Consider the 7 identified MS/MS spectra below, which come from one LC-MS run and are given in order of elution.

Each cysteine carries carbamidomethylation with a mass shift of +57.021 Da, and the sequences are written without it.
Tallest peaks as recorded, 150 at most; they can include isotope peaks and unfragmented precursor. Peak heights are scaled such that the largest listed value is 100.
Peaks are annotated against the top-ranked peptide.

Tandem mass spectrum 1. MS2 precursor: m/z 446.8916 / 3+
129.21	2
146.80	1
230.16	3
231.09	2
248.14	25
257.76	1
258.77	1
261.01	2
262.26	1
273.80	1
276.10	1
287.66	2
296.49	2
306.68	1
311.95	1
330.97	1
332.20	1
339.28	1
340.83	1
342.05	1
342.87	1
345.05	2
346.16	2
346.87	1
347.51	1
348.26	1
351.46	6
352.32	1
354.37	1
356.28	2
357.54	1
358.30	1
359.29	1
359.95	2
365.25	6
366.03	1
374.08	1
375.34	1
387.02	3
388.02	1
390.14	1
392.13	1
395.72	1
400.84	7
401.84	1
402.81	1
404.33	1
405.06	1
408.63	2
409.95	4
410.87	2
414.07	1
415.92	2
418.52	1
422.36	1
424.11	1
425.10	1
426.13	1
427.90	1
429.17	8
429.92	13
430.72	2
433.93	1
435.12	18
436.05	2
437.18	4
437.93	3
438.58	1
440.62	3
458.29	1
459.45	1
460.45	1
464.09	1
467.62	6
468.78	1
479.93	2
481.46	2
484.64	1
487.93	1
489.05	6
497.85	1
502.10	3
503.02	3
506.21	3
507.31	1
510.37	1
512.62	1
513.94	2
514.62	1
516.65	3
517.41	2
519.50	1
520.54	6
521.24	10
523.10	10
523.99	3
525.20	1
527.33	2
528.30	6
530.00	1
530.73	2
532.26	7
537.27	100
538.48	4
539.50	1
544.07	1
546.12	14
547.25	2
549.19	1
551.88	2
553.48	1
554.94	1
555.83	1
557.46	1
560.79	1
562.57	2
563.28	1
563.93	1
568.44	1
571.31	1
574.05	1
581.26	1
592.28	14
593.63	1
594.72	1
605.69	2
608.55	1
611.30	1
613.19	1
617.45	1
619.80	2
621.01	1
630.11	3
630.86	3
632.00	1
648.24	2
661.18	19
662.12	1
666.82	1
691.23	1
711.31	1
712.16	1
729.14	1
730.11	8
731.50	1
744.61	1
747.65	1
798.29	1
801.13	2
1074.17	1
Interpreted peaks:
- 248.14: y2+ +TK
- 521.24: y5+ +GTD
- 592.28: y6+ +A
- 532.26: y10++
- 605.69: y11++ +F
- 546.12: b10++
- 230.16: y2-H2O+
- 523.10: y10-H2O++
- 502.10: b4-H2O+
- 429.17: b8-H2O++
- 537.27: b10-H2O++
Assignment: QFEDKVAGTDTK, 99%
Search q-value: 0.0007

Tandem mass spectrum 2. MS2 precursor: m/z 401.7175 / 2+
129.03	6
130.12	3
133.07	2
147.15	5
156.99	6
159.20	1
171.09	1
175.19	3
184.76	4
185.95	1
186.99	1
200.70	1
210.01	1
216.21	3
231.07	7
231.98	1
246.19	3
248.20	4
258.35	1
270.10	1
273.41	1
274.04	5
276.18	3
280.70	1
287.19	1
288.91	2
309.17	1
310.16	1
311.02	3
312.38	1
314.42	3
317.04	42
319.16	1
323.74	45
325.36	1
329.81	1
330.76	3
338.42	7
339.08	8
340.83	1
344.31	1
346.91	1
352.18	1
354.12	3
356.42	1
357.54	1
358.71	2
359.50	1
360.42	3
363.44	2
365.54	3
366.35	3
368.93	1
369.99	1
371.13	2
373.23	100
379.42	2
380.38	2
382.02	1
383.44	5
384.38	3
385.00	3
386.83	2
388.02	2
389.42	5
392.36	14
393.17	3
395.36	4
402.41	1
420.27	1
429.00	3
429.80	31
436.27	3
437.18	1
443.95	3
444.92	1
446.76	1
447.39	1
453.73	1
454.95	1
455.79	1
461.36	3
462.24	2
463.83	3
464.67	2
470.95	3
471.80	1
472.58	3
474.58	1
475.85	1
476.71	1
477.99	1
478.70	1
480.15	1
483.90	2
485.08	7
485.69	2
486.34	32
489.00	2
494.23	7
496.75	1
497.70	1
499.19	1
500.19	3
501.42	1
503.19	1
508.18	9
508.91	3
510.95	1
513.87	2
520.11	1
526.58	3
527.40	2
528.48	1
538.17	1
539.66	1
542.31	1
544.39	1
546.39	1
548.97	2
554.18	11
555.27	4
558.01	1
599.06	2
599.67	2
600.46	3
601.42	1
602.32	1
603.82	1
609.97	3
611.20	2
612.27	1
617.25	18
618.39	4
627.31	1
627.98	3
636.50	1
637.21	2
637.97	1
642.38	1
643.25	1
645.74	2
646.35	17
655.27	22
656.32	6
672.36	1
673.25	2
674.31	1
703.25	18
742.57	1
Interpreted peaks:
- 175.19: y1+ +R
- 276.18: y2+ +T
- 373.23: y3+ +P
- 486.34: y4+ +I
- 646.35: y5+ +C
- 323.74: y5++
- 703.25: y6+ +G
- 317.04: b3+ +VGC
- 129.03: a2+
- 392.36: parent-H2O++
Assignment: VGCIPTR, 99%
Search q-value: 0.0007

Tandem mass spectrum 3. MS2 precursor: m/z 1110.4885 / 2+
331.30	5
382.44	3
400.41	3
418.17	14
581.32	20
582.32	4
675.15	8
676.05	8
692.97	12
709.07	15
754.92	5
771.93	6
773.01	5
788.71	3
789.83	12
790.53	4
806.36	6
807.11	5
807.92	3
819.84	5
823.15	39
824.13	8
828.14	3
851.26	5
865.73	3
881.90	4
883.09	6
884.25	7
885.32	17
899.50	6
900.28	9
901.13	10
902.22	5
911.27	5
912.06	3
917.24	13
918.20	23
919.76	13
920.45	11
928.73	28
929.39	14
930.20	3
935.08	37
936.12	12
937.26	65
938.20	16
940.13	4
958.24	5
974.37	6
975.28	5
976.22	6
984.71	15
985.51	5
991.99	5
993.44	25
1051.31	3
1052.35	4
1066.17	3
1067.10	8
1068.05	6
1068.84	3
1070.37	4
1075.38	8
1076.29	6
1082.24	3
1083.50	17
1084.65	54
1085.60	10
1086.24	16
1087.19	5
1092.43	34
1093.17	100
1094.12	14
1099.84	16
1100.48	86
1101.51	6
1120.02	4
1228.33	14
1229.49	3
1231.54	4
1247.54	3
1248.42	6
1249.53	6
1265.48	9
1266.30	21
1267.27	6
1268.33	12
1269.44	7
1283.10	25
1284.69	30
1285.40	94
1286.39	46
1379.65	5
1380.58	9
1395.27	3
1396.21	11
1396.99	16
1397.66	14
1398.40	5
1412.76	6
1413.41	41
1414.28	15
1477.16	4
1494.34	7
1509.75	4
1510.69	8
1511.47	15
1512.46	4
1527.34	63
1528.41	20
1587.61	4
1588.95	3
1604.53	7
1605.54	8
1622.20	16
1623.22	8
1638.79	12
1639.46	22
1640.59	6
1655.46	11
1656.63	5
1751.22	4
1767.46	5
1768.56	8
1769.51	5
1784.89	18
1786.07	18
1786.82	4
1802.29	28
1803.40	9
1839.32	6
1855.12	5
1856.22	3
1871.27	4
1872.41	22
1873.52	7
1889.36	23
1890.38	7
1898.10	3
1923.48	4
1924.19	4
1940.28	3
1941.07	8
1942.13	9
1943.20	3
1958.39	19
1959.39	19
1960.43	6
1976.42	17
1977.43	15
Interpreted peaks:
- 418.17: y4+
- 581.32: y5+ +Y
- 709.07: y6+ +Q
- 823.15: y7+ +N
- 937.26: y8+ +N
- 1100.48: y9+ +Y
- 1228.33: y10+ +Q
- 1285.40: y11+ +G
- 1413.41: y12+ +Q
- 1527.34: y13+ +N
- 1655.46: y14+ +Q
- 885.32: y15++ +N
- 928.73: y16++ +S
- 993.44: y17++ +E
- 692.97: b6+
- 807.11: b7+ +N
- 935.08: b8+ +Q
- 1511.47: b13+
- 1639.46: b14+ +Q
- 1889.36: b16+ +YS
- 1976.42: b17+ +S
- 1082.24: y9-H2O+
- 1268.33: y11-NH3+
- 675.15: b6-H2O+
- 917.24: b8-H2O+
- 918.20: b8-NH3+
- 1266.30: b11-NH3+
- 1494.34: b13-NH3+
- 1872.41: b16-NH3+
- 582.32: y5+ isotope
- 807.92: b7+ isotope
- 824.13: y7+ isotope
- 936.12: b8+ isotope
- 938.20: y8+ isotope
- 1101.51: y9+ isotope
- 1229.49: y10+ isotope
- 1269.44: y11-NH3+ isotope
- 1286.39: y11+ isotope
- 1414.28: y12+ isotope
- 1512.46: b13+ isotope
- 1528.41: y13+ isotope
- 1640.59: b14+ isotope
- 1656.63: y14+ isotope
- 1873.52: b16-NH3+ isotope
- 1890.38: b16+ isotope
- 1977.43: b17+ isotope
Assignment: SFESNQNQGQYNNQYSSPK, 99%
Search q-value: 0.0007

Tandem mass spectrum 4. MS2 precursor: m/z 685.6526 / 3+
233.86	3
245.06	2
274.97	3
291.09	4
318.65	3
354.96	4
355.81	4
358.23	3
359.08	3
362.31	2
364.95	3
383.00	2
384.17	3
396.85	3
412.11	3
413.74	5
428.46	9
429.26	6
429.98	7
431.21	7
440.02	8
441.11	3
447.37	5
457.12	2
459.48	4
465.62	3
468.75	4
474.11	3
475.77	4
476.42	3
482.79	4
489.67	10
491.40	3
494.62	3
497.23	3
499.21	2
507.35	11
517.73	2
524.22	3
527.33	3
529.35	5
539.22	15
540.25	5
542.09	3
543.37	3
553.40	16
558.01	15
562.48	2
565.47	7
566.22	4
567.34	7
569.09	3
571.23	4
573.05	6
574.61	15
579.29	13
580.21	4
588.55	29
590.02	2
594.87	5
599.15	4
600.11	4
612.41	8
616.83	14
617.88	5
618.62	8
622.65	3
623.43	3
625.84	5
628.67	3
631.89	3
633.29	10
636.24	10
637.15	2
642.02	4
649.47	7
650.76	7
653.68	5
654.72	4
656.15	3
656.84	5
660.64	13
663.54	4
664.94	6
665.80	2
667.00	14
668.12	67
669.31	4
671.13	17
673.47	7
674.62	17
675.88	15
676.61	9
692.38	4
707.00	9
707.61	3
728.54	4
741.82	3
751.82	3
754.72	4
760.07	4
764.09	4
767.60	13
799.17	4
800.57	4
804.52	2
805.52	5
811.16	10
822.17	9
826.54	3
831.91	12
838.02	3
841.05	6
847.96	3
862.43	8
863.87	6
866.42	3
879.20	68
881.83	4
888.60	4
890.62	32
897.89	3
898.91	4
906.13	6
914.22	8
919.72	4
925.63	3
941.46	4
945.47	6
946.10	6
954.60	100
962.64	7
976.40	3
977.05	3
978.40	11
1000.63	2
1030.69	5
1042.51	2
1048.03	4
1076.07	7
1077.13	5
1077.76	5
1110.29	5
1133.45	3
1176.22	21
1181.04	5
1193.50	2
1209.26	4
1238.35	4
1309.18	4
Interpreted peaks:
- 274.97: y2+ +QK
- 636.24: y5+ +DM[+15.9949]V
- 707.00: y6+ +A
- 822.17: y7+ +D
- 879.20: y8+ +G
- 978.40: y9+ +V
- 489.67: y9++
- 671.13: b7+
- 799.17: b9+ +GA
- 914.22: b10+ +D
- 539.22: b11++ +Y
- 1176.22: b12+ +V
- 588.55: b12++
- 674.62: b14++ +GD
- 767.60: b16++ +AD
- 890.62: b18++ +M[+15.9949]V
- 954.60: b19++ +Q
- 637.15: y5+ isotope
Assignment: AKEAEAAGADYVGDADM[+15.9949]VQK, 99%
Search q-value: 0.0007

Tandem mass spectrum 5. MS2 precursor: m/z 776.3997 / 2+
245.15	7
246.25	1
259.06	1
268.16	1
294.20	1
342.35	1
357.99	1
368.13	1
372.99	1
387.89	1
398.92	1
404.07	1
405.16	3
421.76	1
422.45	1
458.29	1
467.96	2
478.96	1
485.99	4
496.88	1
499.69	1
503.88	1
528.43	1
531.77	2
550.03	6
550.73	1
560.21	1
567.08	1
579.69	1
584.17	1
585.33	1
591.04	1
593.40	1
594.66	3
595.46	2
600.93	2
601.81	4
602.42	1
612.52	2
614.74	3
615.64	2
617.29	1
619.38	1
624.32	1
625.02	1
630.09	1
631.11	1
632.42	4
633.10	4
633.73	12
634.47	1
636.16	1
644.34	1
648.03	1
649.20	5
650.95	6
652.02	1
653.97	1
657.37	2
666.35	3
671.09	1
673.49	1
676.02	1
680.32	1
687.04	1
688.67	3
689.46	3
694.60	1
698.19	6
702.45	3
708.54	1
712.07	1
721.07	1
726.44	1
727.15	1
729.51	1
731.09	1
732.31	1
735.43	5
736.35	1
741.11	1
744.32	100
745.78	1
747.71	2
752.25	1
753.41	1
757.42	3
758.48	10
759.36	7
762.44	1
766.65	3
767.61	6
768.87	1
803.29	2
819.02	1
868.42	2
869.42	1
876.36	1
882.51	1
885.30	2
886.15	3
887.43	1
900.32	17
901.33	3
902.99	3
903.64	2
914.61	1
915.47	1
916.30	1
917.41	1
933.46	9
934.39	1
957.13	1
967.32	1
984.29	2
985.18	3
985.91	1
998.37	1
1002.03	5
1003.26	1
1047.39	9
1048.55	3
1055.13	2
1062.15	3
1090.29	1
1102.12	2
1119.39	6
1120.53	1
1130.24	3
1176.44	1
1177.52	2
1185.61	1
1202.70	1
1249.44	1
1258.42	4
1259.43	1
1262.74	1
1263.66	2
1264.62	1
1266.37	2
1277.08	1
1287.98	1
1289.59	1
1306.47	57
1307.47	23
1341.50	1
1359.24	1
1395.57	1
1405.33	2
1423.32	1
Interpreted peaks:
- 550.03: y4+
- 649.20: y5+ +V
- 933.46: y8+ +GNI
- 1119.39: y10+ +GE
- 1266.37: y11+ +F
- 633.73: y11++
- 698.19: y12++ +E
- 1130.24: b11+
- 1258.42: b12+ +Q
- 1405.33: b13+ +M[+15.9949]
- 744.32: y6-H2O+
- 886.15: b9-NH3+
- 985.18: b10-NH3+
- 934.39: y8+ isotope
- 1120.53: y10+ isotope
- 1259.43: b12+ isotope
Assignment: GVEFGEGNIVKQM[+15.9949]K, 99%
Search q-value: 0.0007

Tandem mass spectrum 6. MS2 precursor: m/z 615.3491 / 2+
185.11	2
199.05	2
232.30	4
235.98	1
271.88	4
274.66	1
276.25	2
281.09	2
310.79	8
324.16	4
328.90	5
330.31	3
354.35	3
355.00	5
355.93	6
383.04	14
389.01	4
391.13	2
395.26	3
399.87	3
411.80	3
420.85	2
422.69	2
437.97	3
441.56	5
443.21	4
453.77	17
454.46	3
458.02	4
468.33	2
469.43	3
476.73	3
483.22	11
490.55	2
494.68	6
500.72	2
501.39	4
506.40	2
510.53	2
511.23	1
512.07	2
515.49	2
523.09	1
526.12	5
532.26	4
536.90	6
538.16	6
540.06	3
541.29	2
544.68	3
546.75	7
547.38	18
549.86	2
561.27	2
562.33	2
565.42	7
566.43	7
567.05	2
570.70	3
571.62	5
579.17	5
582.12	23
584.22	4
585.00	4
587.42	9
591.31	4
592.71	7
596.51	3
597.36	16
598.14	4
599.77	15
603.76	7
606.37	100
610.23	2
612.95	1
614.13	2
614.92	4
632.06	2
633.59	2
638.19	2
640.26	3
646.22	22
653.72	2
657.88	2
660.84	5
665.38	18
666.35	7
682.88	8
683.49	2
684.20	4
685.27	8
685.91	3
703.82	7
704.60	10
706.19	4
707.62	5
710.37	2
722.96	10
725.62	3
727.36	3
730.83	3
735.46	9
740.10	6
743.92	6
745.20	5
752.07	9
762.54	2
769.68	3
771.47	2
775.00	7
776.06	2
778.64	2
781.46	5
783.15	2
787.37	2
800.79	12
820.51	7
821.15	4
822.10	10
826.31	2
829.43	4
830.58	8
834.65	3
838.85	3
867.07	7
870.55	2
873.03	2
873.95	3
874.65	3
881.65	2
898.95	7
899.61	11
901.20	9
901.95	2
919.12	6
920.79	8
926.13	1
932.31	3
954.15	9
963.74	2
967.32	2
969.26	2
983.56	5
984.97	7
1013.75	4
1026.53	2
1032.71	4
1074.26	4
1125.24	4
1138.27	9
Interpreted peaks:
- 391.13: y3+ +DTR
- 547.38: y5+ +GV
- 646.22: y6+ +V
- 901.20: y9+ +AAL
- 584.22: b6+
- 954.15: b10+
- 383.04: b4-NH3+
- 665.38: b7-H2O+
- 606.37: parent-H2O++
Assignment: QSIAALVGVDTR, 95%
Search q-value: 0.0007

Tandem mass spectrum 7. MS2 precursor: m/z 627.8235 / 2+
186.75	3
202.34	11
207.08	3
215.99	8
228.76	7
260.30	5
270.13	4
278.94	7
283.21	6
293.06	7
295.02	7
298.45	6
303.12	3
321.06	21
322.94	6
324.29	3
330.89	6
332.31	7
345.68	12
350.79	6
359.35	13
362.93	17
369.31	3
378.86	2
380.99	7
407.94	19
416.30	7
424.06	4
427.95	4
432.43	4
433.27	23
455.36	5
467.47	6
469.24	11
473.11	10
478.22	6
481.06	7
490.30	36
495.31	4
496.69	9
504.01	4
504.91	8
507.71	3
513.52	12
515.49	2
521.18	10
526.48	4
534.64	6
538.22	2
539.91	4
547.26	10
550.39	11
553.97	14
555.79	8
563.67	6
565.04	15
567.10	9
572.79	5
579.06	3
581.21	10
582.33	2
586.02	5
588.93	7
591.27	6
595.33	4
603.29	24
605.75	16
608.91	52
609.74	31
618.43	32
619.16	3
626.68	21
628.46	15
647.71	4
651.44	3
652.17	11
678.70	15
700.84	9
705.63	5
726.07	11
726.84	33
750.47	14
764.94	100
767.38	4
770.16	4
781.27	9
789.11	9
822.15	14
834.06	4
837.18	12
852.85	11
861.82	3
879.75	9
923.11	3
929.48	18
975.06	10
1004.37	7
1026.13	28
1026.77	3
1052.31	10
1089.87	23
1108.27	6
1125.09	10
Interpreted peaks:
- 332.31: y3+ +ANK
- 433.27: y4+ +T
- 490.30: y5+ +G
- 603.29: y6+ +I
- 750.47: y7+ +F
- 652.17: b5+
- 473.11: y5-NH3+
- 618.43: parent-H2O++
Assignment: DIFEFIGTANK, 99%
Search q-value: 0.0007

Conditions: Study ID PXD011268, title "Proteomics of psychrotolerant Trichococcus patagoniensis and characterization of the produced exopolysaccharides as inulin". Organism: Trichococcus patagoniensis. Sample details: strain: DSM 18806T; material: cells; treatment: growth at 0 °C; extract: French press lysate, in-gel tryptic digest; fraction: gel slice d. The sample was digested using trypsin. Instrument used: LTQ Orbitrap. Fragmentation used: CID. MS2 resolution: low (0.5 m/z tolerance).